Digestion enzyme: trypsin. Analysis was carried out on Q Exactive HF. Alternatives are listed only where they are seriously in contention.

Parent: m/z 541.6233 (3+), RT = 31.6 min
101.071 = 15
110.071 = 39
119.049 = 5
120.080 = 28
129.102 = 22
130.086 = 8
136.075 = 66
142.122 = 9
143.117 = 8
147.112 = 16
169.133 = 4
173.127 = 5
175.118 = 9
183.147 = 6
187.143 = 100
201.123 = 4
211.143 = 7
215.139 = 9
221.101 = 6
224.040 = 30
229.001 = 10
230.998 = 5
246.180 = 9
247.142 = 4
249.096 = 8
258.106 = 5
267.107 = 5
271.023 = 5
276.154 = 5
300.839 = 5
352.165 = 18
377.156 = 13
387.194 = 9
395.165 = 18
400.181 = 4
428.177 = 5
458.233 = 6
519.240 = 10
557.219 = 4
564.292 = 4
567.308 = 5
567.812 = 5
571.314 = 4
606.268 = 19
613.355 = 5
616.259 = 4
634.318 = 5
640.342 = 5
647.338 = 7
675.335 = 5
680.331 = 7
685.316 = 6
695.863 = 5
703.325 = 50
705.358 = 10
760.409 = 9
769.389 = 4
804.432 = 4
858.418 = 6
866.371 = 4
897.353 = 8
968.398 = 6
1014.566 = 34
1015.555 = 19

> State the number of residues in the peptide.
Peptide length = 14 residues.

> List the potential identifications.
#1 TIEQHPLVAMQEVK (confident)

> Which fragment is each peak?
ion	m/z
imm Q	101.071
imm H	110.071
y(1)-18	129.102
y(1)-17	130.086
y(1)	147.112
a(2)	187.143
b(2)	215.139
y(2)	246.180
int(EQH-18)	377.156
int(EQH)	395.165
y(10)-18^2+	567.308
y(10)-18^2+ isotope	567.812
y(5)	634.318
y(11)^2+	640.342
b(12)-18^2+	680.331
y(12)-18^2+	695.863
y(6)	705.358
y(7)	804.432
y(9)	1014.566

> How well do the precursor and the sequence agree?
The error is -1.1 ppm relative to the theoretical m/z of 541.6239.

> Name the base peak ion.
The peak at m/z 187.143 is the ion a(2), which here means the first 2 residues (TI), charge 1+, minus CO.